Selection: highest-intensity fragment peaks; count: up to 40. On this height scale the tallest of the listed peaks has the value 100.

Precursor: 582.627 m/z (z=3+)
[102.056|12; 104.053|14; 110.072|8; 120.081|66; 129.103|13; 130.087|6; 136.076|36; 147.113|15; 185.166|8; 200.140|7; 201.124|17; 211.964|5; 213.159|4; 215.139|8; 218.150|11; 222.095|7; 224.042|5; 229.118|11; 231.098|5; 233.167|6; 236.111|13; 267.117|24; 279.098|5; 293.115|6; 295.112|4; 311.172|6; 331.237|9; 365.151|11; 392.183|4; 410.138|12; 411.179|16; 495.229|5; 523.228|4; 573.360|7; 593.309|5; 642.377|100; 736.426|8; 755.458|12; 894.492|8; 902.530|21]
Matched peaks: 147.113 [y1 +K]; 218.150 [y2 +A]; 331.237 [y3 +I]; 573.360 [y5 +EI]; 736.426 [y6 +Y]; 894.492 [y8 +GT]; 295.112 [b2 +MY]; 410.138 [b3 +D]; 523.228 [b4 +I]; 129.103 [y1-H2O]; 130.087 [y1-NH3]; 200.140 [y2-H2O]; 201.124 [y2-NH3]; 267.117 [a2]; 495.229 [a4]; 392.183 [internal YDI]; 102.056 [imm E]; 104.053 [imm M]; 136.076 [imm Y]
Likeliest peptide: MYDIVTEGTYEIIAK, weak; or MYDIVTEGTYELIAK, weak

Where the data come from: This sample is of Bacillus subtilis subsp. subtilis str. 168 origin. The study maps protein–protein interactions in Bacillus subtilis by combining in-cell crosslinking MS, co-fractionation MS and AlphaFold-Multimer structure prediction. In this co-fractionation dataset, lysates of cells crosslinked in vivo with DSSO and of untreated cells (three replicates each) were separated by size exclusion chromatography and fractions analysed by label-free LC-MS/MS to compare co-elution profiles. Sample details: strain: 168. Enzyme used for proteolysis: trypsin. These spectra were measured on Q Exactive.